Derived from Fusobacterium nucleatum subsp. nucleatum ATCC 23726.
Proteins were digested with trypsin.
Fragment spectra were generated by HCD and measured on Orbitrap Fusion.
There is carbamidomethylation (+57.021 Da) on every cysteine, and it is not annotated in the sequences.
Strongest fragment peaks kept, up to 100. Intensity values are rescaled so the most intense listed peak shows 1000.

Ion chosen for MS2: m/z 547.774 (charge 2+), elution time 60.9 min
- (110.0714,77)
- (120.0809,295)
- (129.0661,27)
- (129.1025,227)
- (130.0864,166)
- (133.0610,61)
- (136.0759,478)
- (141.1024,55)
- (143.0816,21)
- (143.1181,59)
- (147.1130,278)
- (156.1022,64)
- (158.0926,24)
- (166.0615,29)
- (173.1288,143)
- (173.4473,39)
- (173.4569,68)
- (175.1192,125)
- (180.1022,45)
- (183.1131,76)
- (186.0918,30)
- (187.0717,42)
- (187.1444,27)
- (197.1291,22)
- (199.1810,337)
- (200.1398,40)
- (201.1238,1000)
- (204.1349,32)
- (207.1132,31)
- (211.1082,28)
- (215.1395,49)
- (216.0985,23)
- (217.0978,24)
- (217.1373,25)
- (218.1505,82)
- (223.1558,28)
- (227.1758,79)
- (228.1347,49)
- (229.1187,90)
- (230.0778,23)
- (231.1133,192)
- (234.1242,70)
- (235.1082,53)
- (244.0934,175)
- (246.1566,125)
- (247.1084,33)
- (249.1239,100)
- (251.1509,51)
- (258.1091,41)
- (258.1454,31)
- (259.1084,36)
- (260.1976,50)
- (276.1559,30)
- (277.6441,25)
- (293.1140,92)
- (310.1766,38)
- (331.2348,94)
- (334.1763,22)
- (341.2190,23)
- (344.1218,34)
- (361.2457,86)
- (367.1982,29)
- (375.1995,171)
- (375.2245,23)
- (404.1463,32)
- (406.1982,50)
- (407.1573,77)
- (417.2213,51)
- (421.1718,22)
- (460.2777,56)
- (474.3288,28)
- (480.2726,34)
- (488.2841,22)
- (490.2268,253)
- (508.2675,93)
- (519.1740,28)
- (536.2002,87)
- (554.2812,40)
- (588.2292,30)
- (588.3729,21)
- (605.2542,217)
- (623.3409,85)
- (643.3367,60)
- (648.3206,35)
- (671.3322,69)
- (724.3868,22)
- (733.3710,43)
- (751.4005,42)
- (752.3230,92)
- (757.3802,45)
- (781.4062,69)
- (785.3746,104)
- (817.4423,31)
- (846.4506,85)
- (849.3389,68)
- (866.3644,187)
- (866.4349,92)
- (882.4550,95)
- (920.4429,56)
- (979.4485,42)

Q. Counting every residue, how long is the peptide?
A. Length: 9 residues.

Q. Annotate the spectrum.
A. 129.10 -> y1-H2O; 130.09 -> y1-NH3; 136.08 -> imm Y; 147.11 -> y1; 200.14 -> y2-H2O; 201.12 -> a2; 211.11 -> b2-H2O; 218.15 -> y2; 229.12 -> b2; 331.23 -> y3; 367.20 -> y6-H2O 2+; 406.20 -> int(YEL); 407.16 -> int(DQY); 421.17 -> int(QYE); 460.28 -> y4; 536.20 -> int(DQYE); 623.34 -> y5; 751.40 -> y6; 866.43 -> y7

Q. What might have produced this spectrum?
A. DIDQYELAK, 99%

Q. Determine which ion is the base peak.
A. Peak m/z 201.1238 -> a2: the first 2 residues (DI), charge 1+, minus CO.

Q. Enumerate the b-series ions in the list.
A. b2.

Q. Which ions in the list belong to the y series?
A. y1, y2, y3, y4, y5, y6 and y7.

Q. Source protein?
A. Uncharacterized protein (HMPREF0397_1964, D5RFH9), residues 82 to 90.